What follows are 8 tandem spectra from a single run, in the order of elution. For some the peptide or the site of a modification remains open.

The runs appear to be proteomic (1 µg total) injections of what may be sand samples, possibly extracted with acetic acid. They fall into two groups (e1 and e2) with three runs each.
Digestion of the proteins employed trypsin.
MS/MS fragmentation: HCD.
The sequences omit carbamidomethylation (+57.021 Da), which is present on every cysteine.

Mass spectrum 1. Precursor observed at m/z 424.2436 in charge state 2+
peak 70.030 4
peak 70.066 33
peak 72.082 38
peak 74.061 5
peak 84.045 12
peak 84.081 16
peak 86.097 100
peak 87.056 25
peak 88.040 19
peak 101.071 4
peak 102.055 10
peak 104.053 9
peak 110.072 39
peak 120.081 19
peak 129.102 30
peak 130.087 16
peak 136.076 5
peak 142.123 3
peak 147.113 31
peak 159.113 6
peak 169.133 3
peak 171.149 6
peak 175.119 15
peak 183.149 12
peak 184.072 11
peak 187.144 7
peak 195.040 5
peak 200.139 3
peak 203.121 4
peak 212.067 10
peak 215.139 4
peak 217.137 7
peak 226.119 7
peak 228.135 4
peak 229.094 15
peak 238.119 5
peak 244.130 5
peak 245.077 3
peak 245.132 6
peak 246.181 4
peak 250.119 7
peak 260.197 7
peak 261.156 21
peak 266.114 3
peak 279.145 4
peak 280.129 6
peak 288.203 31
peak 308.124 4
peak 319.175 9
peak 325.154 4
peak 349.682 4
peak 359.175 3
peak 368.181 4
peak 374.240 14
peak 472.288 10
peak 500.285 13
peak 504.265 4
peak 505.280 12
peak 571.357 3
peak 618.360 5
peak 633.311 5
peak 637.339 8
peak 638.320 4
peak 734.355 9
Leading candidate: PIHPDIR [0.35]; else something unlisted [0.65]
Annotated peaks: [(70.066, "imm. P"), (86.097, "imm. L/I"), (88.040, "imm. D"), (110.072, "imm. H"), (175.119, "y1"), (183.149, "a2"), (288.203, "y2"), (319.175, "y5²⁺"), (500.285, "y4"), (637.339, "y5")]

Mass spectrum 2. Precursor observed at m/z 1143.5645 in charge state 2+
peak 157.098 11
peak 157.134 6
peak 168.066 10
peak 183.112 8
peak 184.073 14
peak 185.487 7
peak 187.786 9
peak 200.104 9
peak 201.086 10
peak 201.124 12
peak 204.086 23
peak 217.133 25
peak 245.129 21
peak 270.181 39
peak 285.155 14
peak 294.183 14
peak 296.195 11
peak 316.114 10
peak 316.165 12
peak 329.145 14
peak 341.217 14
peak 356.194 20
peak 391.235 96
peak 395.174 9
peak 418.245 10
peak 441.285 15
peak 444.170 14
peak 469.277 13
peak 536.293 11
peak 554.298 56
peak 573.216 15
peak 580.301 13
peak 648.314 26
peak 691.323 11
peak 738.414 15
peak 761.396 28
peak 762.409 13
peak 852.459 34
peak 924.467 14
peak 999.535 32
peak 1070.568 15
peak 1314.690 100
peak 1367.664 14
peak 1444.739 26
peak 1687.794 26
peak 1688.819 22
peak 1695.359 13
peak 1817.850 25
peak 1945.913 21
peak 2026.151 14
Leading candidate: GVIAGAEDEEPFAFGGAIYPFK with an M+1 precursor [0.99]
Modifications: none; Calculated monoisotopic mass: 2284.1052 Da
Annotated peaks: [(157.098, "b2"), (200.104, "int(AGA)"), (201.086, "int(AE)"), (217.133, "int(PF-CO)"), (245.129, "int(PF)"), (270.181, "b3"), (294.183, "y2"), (316.114, "int(AED)"), (316.165, "int(PFA)"), (329.145, "int(AGAE)"), (341.217, "b4"), (391.235, "y3"), (441.285, "a6"), (469.277, "b6"), (554.298, "y4"), (580.301, "b7-H2O"), (738.414, "y6"), (852.459, "y8"), (999.535, "y9"), (1070.568, "y10"), (1314.690, "y12"), (1687.794, "y15")]

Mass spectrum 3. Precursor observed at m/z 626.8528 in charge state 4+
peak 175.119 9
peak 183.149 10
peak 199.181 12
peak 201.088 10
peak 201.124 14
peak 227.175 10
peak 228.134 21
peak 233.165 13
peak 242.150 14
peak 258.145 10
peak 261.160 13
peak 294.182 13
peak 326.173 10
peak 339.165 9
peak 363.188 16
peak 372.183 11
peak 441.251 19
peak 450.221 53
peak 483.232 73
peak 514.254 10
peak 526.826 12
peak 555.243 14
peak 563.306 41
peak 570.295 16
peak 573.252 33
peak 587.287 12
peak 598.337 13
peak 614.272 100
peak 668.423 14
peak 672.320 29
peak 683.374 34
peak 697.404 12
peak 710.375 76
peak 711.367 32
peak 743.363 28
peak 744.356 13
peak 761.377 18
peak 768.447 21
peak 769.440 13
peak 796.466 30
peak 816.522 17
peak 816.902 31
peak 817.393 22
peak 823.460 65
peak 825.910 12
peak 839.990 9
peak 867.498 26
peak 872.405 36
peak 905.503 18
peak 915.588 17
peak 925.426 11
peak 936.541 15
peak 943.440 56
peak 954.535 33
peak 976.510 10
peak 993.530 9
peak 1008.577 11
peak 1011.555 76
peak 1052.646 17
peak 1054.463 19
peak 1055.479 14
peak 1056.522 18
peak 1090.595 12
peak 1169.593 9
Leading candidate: NRPDMPLDDIVALHVSLVSLAVK with an M+2 precursor [0.90]
Modifications: none; Calculated monoisotopic mass: 2501.3676 Da
Annotated peaks: [(326.173, "int(PLD)"), (483.232, "b4"), (526.826, "y10²⁺"), (614.272, "b5"), (668.423, "y13²⁺"), (816.522, "y8"), (839.990, "y16²⁺"), (915.588, "y9"), (936.541, "y18-NH3²⁺"), (993.530, "b18²⁺"), (1052.646, "y10"), (1054.463, "b9")]

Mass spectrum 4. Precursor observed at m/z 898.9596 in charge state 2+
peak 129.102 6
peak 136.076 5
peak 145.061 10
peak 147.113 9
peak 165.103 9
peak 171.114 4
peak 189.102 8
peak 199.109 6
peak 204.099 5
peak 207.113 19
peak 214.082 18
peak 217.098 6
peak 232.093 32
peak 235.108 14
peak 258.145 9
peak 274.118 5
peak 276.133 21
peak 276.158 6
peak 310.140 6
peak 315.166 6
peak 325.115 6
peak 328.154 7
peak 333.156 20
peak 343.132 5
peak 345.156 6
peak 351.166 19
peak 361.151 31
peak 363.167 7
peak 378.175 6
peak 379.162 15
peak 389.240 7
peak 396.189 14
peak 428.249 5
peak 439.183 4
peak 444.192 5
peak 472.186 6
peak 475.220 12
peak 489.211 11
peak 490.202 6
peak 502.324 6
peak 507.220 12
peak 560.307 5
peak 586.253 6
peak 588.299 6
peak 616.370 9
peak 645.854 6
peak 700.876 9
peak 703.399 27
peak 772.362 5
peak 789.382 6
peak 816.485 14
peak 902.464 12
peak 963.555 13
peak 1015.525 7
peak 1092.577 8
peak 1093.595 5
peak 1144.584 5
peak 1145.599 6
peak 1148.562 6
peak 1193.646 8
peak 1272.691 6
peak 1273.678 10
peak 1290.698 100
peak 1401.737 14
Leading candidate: SGSFQPTEFLSNLLEK [0.99]
Modifications: none; Calculated monoisotopic mass: 1795.8992 Da
Annotated peaks: [(129.102, "y1-H2O"), (145.061, "b2"), (147.113, "y1"), (171.114, "int(PT-CO)"), (199.109, "int(PT)"), (204.099, "a3"), (207.113, "int(SF-CO)"), (214.082, "b3-H2O"), (217.098, "int(SF-H2O)"), (232.093, "b3"), (235.108, "int(SF)"), (258.145, "y2-H2O"), (276.133, "int(FQ)"), (276.158, "y2"), (310.140, "int(PTE-H2O)"), (315.166, "int(LSN)"), (328.154, "int(PTE)"), (345.156, "int(SFQ-H2O)"), (351.166, "a4"), (361.151, "b4-H2O"), (363.167, "int(SFQ)"), (379.162, "b4"), (389.240, "y3"), (428.249, "int(LSNL)"), (475.220, "int(PTEF)"), (489.211, "b5-H2O"), (502.324, "y4"), (507.220, "b5"), (616.370, "y5"), (645.854, "y11²⁺"), (700.876, "y12-H2O²⁺"), (703.399, "y6"), (816.485, "y7"), (963.555, "y8"), (1193.646, "y10"), (1272.691, "y11-H2O"), (1273.678, "y11-NH3"), (1290.698, "y11"), (1401.737, "y12-NH3")]

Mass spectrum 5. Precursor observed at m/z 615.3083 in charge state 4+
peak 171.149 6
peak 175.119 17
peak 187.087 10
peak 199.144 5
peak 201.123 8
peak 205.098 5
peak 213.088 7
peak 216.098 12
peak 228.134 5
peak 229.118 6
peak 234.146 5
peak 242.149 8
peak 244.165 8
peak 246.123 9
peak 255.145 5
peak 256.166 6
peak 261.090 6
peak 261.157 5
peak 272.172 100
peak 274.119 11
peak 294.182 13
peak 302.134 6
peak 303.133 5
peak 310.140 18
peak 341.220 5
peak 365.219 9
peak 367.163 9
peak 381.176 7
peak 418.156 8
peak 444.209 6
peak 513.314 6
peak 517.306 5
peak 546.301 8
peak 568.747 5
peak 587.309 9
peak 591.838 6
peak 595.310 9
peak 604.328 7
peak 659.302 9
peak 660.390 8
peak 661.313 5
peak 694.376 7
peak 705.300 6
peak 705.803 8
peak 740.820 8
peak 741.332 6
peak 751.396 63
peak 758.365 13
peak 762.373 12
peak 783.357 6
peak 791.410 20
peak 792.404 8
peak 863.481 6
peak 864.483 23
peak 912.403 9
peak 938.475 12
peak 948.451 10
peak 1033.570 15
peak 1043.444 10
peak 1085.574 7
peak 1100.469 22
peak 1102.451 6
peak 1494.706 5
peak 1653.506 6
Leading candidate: SWWSHVEMGPPDAILGVTEAFK with an M+1 precursor [0.99]
Modifications: none; Calculated monoisotopic mass: 2456.1835 Da
Annotated peaks: [(246.123, "a2"), (274.119, "b2"), (294.182, "y2"), (302.134, "int(TEA)"), (310.140, "int(PPD)"), (365.219, "y3"), (367.163, "int(GPPD)"), (381.176, "int(PPDA)"), (595.310, "y5"), (694.376, "y6"), (705.300, "b12²⁺"), (705.803, "b12²⁺ isotope"), (740.820, "b13²⁺"), (751.396, "y7"), (783.357, "b6"), (864.483, "y8"), (912.403, "b7"), (1043.444, "b8"), (1100.469, "b9")]

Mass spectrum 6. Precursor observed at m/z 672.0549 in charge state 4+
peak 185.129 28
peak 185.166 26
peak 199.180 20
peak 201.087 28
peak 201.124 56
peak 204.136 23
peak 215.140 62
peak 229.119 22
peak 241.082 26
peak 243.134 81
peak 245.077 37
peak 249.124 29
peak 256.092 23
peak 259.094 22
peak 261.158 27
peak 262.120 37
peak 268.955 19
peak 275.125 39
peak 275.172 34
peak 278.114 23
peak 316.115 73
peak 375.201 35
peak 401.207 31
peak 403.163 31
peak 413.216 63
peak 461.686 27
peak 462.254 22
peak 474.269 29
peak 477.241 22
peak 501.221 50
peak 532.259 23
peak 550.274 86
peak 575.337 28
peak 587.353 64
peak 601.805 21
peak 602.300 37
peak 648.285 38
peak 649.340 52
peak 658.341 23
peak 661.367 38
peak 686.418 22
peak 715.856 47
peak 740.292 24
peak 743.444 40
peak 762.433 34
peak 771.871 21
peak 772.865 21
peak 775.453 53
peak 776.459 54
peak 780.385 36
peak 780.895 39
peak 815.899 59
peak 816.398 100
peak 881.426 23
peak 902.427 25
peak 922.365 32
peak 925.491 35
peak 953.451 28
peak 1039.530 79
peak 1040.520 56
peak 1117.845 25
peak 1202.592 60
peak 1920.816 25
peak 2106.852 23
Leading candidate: LEEEFNCMAEDIYNYLVHHEK with an M+2 precursor [0.99]
Modifications: only the fixed ones; Calculated monoisotopic mass: 2682.1730 Da
Annotated peaks: [(215.140, "a2"), (243.134, "b2"), (316.115, "int(AED)"), (413.216, "y3"), (501.221, "b4"), (532.259, "y4-H2O"), (550.274, "y4"), (601.805, "y9²⁺"), (648.285, "b5"), (649.340, "y5"), (658.341, "y10²⁺"), (715.856, "y11²⁺"), (762.433, "y6"), (771.871, "y12-NH3²⁺"), (780.385, "y12²⁺"), (815.899, "y13²⁺"), (816.398, "y13²⁺ isotope"), (881.426, "y14²⁺"), (922.365, "b7"), (925.491, "y7"), (1039.530, "y8"), (1202.592, "y9")]

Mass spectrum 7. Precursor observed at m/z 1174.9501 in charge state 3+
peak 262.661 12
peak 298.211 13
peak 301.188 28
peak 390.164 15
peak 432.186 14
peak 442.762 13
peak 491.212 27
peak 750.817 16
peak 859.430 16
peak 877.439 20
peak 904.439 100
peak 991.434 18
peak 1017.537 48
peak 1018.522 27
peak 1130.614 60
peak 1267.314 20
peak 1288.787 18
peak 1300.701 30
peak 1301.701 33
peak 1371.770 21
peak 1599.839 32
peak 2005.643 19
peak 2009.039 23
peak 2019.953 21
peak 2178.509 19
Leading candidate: VFDEVSSLVSSNGLNM(+15.99)LINNAGILLPYEVDGPK with an M+2 precursor [0.65]; else VFDEVSSLVSSN(+0.98)GLNM(+15.99)LINNAGILLPYEVDGPK with an M+1 precursor [0.20]; else something unlisted [0.15]
Annotated peaks (top candidate): [(301.188, "y3"), (491.212, "b4"), (859.430, "b8-H2O"), (877.439, "b8"), (904.439, "y8"), (1017.537, "y9"), (1130.614, "y10"), (1300.701, "y12"), (1301.701, "y12 isotope"), (1371.770, "y13"), (1599.839, "y15")]

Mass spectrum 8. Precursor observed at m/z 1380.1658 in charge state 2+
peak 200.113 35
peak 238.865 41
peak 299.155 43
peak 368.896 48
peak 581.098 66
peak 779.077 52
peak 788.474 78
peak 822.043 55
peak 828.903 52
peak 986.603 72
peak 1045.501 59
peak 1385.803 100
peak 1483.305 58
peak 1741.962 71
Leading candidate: GEYCMFNDDIQGTAAVVVAGLLASTR with an M+1 precursor [0.60]; else something unlisted [0.40]
Annotated peaks: [(788.474, "y8"), (986.603, "y10"), (1385.803, "y15"), (1741.962, "y18")]